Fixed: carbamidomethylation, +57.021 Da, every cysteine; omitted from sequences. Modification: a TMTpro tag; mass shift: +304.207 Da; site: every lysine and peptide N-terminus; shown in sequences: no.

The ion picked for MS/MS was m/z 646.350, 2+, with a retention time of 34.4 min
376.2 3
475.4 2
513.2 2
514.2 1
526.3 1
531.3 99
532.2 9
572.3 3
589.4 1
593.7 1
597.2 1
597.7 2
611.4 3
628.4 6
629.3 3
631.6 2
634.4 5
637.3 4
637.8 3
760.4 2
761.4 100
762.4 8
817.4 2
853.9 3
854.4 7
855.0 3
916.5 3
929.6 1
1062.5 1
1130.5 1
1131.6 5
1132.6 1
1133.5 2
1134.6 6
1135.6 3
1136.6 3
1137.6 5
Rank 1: AVNGDPATSR
Probability: 99%
Bonds covered: 5 of 9 | Protein: Phosphoribosyl-ATP pyrophosphatase (hisE, A0A291Q3X5) | Protein's organism: Streptomyces formicae | Measured neutral mass: 1290.685 Da | Order not fixed by the main ion series: G4-D5, P6-A7, T8-R10
Fragment ions: 376.2 (b_1), 475.4 (b_2), 531.3 (y_5), 532.2 (y_5 iso1), 572.3 (b_3-17), 589.4 (b_3), 637.3 (precursor-18^2), 761.4 (b_5), 762.4 (b_5 iso1), 916.5 (y_9), 929.6 (b_7)

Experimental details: Sample species: Streptomyces formicae. Conditions of this sample: material: whole-cell biomass; medium: SFM agar; time: 5 days growth. Digestion protease: trypsin. The spectra come from Orbitrap Eclipse, and fragmentation was by CID. Expect fragment mass errors of up to 0.5 m/z.